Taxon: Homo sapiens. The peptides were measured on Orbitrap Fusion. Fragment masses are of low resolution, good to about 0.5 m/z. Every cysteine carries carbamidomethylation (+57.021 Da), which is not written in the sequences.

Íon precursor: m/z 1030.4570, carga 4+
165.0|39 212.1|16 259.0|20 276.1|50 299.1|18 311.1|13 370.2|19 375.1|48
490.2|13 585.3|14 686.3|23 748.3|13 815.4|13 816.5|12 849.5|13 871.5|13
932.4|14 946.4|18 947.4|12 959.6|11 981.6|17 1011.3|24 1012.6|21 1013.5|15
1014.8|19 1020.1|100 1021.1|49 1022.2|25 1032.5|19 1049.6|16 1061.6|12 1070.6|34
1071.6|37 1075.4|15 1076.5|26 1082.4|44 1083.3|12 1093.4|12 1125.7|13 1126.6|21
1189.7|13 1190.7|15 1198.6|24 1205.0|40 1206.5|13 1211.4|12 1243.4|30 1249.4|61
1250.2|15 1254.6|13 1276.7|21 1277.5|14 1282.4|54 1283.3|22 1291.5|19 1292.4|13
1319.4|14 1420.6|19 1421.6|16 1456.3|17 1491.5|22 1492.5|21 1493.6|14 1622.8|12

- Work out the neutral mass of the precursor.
  From (m/z − 1.00728) × 4 we get 4117.799 Da.

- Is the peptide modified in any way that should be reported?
  Yes. To be listed: oxidation on M1, a heavy SILAC label on K22 and a heavy SILAC label on K36.

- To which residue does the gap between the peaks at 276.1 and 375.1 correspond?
  Here the gap is 99.0, a match for valine (V) with its residue mass of 99.1.

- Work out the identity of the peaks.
  - y(3), 299.1
- y(4), 370.2
- y(6), 585.3
- y(7), 686.3
- y(8), 815.4
- y(9), 946.4
- y(10), 1075.4
- y(12), 1291.5
- y(13), 1420.6
- y(14), 1491.5
- y(16)²⁺, 871.5
- y(19)²⁺, 1020.1
- y(20)²⁺, 1070.6
- y(22)²⁺, 1198.6
- y(28)³⁺, 1049.6
- y(33)³⁺, 1249.4
- y(34)³⁺, 1282.4
- b(2), 276.1
- b(3), 375.1
- b(4), 490.2
- y(20)-H2O²⁺, 1061.6
- b(2)-NH3, 259.0
- b(9)-NH3, 1093.4
- b(20)²⁺ or y(22)-H2O²⁺, 1189.7
- y(9) M+1, 947.4
- y(12) M+1, 1292.4
- y(13) M+1, 1421.6
- y(14) M+1, 1492.5

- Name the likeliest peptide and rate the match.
    M[Oxidation]QVDQEEPHVEEQQQQTPAENK[Label:13C(6)15N(2)]AESEEMETSQAGSK[Label:13C(6)15N(2)]: 99%

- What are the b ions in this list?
  b2, b3 and b4.

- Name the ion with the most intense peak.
  That peak, m/z 1020.1, is y(19)²⁺: the last 19 residues (PAENKAESEEMETSQAGSK), charge 2+.

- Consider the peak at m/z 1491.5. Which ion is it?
  The peak at m/z 1491.5 is assigned to y(14), which represents the last 14 residues (AESEEMETSQAGSK), charge 1+.

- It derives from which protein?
  Heat shock 70 kDa protein 4 (HSPA4, P34932), residues 522 to 557.